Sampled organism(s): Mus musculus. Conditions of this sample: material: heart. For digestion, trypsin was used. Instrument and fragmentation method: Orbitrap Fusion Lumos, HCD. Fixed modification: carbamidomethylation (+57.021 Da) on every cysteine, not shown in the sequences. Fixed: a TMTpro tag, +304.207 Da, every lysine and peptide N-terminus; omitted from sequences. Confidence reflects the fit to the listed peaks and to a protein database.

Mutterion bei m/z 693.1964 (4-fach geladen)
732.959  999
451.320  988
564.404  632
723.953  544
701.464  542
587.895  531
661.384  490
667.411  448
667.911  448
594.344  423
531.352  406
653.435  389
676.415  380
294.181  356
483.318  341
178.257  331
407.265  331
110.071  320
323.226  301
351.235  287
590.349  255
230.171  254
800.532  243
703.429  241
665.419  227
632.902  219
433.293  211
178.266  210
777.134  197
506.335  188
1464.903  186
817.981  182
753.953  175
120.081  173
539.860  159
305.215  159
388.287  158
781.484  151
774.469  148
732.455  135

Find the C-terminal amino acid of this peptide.
It is lysine (K).

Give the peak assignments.
y1 451.320; y2 564.404; y3 701.464; y3²⁺ 351.235; y4 800.532; y9²⁺ 653.435; b3²⁺ 483.318; b4²⁺ 539.860; b5²⁺ 632.902; b6²⁺ 676.415; b7 1464.903; b7²⁺ 732.959; b8²⁺ 781.484; b4-NH3²⁺ 531.352; b6-H2O²⁺ 667.411; b7-H2O²⁺ 723.953; int(PPV) 294.181; int(LPPV) 407.265; int(PPVLV) 506.335; H immonium 110.071; tag ion 305.215; b6-H2O²⁺ M+1 667.911

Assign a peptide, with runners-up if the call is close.
- KLDLWSLPPVLVVHLK | 99%

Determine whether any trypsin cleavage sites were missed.
Uncut after K1; total 1.

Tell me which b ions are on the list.
b3, b4, b5, b6, b7 and b8.